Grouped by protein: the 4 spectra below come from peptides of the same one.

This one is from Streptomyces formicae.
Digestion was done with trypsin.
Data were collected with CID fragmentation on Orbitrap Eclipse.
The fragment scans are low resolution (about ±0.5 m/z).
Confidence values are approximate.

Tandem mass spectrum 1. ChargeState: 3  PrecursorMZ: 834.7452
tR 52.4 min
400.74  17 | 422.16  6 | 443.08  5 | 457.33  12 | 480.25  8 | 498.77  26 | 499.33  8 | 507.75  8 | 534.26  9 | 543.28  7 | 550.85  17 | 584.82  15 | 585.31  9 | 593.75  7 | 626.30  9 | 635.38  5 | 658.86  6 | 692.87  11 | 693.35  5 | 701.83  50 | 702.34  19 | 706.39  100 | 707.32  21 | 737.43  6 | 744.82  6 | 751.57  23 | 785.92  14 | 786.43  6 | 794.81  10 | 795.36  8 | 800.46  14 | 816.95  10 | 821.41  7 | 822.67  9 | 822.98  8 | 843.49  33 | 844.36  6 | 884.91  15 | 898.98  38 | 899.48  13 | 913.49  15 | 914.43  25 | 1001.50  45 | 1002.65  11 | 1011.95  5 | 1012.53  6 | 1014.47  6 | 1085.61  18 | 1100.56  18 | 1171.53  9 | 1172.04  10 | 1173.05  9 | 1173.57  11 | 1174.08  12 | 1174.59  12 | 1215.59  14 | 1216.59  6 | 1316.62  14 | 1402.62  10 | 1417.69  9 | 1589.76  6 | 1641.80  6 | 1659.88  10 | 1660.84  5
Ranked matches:
* [TMTpro]-HENDITATTDVSAHPEFASR: very high
Peak annotations: y6 706.39; b10 2+ 701.83; y9 1001.50; b14 2+ 898.98; y7 843.49; y8 914.43; b11 2+ 751.57; y6 isotope 707.32; b7 1085.61; y10 1100.56; b4 2+ 400.74; y10 2+ 550.85; b5 913.49; y11 1215.59; y12 1316.62; b12-H2O 2+ 785.92; b4 800.46; b5 2+ 457.33; y9 isotope 1002.65; b10-H2O 2+ 692.87; b10 1402.62; b13 1659.88; b12 2+ 794.81; y13 1417.69; b6 2+ 507.75; y4 480.25; b13-H2O 2+ 821.41; b6 1014.47; y7 2+ 422.16; y15 1589.76; y12 2+ 658.86; y7 isotope 844.36; y11 isotope 1216.59; b13-H2O 1641.80; y14 2+ 744.82; b16 2+ 1011.95; b13 isotope 1660.84

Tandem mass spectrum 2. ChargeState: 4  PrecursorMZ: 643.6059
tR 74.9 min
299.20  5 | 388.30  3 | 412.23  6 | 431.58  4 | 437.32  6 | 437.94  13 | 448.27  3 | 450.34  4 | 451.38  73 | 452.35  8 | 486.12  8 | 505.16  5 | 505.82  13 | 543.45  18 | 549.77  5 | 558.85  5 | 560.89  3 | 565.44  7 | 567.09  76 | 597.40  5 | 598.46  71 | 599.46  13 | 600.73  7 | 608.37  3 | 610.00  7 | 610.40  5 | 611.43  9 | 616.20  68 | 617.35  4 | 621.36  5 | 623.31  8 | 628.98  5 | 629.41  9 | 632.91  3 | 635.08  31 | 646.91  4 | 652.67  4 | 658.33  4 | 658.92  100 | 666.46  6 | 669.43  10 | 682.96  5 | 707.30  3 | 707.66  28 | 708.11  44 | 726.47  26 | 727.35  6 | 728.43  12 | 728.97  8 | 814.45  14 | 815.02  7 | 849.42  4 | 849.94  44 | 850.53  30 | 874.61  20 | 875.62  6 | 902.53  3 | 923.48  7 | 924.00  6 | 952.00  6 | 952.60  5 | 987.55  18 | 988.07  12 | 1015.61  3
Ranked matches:
* [TMTpro]-K[TMTpro]GTDPNAYGDAFGAFK[TMTpro]: very high
Peak annotations: y1 451.38; y2 598.46; b11 2+ 849.94; y4 726.47; b14 2+ 987.55; b10 2+ 814.45; b4 2+ 505.82; y2 isotope 599.46; b8 2+ 728.43; y3 669.43; b6 2+ 611.43; y1 isotope 452.35; b12 2+ 923.48; b13 2+ 952.00; y4 isotope 727.35; y8 2+ 558.85

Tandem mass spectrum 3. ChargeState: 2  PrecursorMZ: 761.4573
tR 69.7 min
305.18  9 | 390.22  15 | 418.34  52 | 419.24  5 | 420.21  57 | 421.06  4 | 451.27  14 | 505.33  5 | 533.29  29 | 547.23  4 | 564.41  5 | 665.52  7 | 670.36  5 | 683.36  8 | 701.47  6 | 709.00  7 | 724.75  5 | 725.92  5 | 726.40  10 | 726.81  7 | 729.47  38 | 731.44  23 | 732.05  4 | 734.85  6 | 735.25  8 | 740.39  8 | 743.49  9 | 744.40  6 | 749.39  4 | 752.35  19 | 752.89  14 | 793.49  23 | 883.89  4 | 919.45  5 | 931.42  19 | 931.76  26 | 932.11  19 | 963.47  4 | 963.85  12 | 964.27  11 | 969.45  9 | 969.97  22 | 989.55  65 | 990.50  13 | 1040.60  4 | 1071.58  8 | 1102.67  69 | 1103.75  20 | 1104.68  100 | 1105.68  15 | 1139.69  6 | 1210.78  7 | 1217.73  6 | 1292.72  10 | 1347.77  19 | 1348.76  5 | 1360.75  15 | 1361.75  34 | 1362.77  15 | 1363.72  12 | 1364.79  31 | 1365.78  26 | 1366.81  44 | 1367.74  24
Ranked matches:
* [TMTpro]-DLPVPTIVAHR: very high
Peak annotations: y10 1102.67; y9 989.55; b1 420.21; b4 729.47; b2 533.29; y7 793.49; y10 isotope 1103.75; b10 1347.77; precursor-H2O 2+ 752.35; y9 isotope 990.50; b9 1210.78; a4 701.47; b8 1139.69; a2 505.33; b10 isotope 1348.76; b1 isotope 421.06; b7 1040.60

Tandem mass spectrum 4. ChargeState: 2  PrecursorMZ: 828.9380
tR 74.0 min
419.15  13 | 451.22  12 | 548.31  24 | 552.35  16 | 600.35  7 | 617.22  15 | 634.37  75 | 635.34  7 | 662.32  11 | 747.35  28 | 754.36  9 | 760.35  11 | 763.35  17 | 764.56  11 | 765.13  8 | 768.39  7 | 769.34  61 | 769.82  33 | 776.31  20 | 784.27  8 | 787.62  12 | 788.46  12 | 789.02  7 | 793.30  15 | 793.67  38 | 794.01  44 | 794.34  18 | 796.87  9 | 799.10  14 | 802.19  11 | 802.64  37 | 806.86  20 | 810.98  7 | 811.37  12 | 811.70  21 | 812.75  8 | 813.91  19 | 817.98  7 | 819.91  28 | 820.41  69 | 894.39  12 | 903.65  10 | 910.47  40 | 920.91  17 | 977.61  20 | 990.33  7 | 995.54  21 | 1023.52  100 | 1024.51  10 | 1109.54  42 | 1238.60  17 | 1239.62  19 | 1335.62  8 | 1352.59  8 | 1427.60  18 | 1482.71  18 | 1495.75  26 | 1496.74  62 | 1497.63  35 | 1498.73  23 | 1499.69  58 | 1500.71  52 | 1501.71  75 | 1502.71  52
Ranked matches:
* [TMTpro]-NENTFLPTNFR: very high
Peak annotations: b6 1023.52; y5 634.37; precursor-H2O 2+ 820.41; y9 1109.54; b5 910.47; y6 747.35; b2 548.31; y8 995.54; b10 1482.71; y10 1238.60; b4 763.35; b1 or y3-NH3 419.15; y7 894.39; b3 662.32; b6 isotope 1024.51; b9 1335.62; y5 isotope 635.34

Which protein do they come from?
glycerophosphodiester phosphodiesterase (KY5_1352c, A0A291Q3N0).

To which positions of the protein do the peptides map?
DLPVPTIVAHR (57-67), HENDITATTDVSAHPEFASR (108-127), NENTFLPTNFR (339-349), KGTDPNAYGDAFGAFK (350-365).

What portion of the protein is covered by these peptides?
58 of 393 residues (15%).